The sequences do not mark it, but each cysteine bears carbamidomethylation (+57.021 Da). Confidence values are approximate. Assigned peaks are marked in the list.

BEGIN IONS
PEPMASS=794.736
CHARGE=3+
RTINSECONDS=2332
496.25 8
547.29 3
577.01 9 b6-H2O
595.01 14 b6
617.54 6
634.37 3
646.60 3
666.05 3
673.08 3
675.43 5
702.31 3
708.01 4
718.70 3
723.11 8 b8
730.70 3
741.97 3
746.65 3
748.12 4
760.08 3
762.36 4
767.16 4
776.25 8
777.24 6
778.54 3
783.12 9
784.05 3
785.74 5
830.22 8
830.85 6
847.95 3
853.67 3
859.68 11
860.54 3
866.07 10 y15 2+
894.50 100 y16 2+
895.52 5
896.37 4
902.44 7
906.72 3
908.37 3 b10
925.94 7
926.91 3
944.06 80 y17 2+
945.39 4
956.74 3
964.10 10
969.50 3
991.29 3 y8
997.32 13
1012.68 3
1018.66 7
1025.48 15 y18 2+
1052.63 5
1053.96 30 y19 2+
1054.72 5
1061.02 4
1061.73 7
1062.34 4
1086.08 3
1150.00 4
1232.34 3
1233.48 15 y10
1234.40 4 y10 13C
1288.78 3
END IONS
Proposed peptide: SGMGYVGAANLQELRDNAQFIK
Chance of being right: 0.90
Close rivals: n/a
Elemental formula: C103H164N30O33S
Calculated mass: 2381.1798 Da
Matched intensity: 54%
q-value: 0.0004
Source protein: Inosine-5'-monophosphate dehydrogenase (guaB, A0A2T5IIF9)
Protein positions: 446-467
Taxon: Trichococcus patagoniensis
Stretches of unproven order: S1-M3, A9-N10, L11-Q12, E13-L14, R15-K22

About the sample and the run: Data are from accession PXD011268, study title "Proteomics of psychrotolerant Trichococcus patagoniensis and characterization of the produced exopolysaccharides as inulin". Taxonomy: Trichococcus patagoniensis. The sample: strain: DSM 18806T; material: cells; treatment: growth at 30 °C; extract: French press lysate, in-gel tryptic digest; fraction: gel slice b. Digestion was done with trypsin. Spectra from LTQ Orbitrap, fragmentation method CID. Expect fragment mass errors of up to 0.5 m/z.